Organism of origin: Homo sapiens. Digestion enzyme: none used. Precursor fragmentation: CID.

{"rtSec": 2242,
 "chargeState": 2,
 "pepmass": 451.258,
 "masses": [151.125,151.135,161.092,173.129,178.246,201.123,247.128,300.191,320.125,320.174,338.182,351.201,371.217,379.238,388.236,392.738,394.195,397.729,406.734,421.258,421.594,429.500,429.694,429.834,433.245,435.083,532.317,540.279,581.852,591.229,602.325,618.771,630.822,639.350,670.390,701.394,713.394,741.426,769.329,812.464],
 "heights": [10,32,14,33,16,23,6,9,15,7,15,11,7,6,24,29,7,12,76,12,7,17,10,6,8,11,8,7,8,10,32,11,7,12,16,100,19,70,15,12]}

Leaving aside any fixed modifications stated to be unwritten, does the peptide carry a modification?
No reportable modification.

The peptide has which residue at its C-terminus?
Alanine, written A.

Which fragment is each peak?
161.09: y(2)
602.33: y(6)
701.39: y(7)
351.20: y(7) 2+
201.12: b(2)
300.19: b(3)
670.39: b(6)
741.43: b(7)
371.22: b(7) 2+
812.46: b(8)
406.73: b(8) 2+
397.73: b(8)-H2O 2+
173.13: a(2)

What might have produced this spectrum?
1. SLVDRVAAA (99%)

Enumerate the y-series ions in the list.
y2, y6 and y7.